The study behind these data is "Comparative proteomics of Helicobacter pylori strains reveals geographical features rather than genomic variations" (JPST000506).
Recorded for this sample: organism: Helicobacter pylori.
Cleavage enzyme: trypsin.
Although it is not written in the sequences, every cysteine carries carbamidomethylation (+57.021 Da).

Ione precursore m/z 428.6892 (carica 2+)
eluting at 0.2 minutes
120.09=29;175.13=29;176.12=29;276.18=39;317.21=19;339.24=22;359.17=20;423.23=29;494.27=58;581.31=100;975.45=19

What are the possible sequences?
#1 DCSAFTR, 0.99

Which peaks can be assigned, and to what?
y3 = 423.23; y4 = 494.27; y5 = 581.31

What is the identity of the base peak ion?
m/z 581.31 is labelled y5, which refers to the last 5 residues (SAFTR), charge 1+.